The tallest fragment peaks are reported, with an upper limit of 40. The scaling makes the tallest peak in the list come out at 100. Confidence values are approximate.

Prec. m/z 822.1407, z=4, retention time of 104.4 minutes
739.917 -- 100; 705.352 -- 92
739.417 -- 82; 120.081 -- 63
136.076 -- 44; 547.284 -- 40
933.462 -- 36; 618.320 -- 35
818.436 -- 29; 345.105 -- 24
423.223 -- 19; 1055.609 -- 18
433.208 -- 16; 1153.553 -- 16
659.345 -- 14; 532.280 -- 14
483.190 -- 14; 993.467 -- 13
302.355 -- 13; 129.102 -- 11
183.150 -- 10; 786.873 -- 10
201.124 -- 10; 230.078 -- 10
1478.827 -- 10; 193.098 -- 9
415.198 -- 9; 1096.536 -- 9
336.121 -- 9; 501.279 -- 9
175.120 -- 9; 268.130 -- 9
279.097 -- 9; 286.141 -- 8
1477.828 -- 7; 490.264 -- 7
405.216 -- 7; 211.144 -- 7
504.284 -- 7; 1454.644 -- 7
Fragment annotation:
* 175.120 = y1
* 490.264 = y4
* 547.284 = y5
* 618.320 = y6
* 705.352 = y7
* 818.436 = y8
* 933.462 = y9
* 1096.536 = y10
* 1153.553 = y11
* 286.141 = b3
* 433.208 = b4
* 532.280 = b5
* 786.873 = b15^2
* 993.467 = b20^2
* 268.130 = b3-H2O
* 415.198 = b4-H2O
* 405.216 = a4
* 504.284 = a5
* 201.124 = internal IS
* 279.097 = internal YD
* 336.121 = internal GYD
* 483.190 = internal FGYD
* 120.081 = F immonium
* 136.076 = Y immonium
Sequences that fit: {"SPTFVGDLTM(+15.99)AHEGIVGGAEFGYDISAGS(+27.99)ISR": "very weak", "SPTFVGDLTM(+15.99)AHEGIVGGAEFGYDISAGSIS(+27.99)R": "very weak"}

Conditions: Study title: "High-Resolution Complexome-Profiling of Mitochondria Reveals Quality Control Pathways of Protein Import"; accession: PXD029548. Sample organism: Saccharomyces cerevisiae. Complexome profiling of yeast mitochondria: digitonin-solubilised mitochondrial protein assemblies were separated by blue native gel electrophoresis, the gel lane was cryo-sliced into 0.3 mm slices and each slice was analysed by quantitative LC-MS to build abundance-mass profiles for the mitochondrial proteome. The profiles were used to find assemblies and quality-control factors at the protein import gate. Sample conditions: material: isolated mitochondria; extract: digitonin-solubilised protein complexes, blue native gel slice; fraction: gel slice 113. Protease for the digest: trypsin. The peptides were measured on Orbitrap Exploris 480.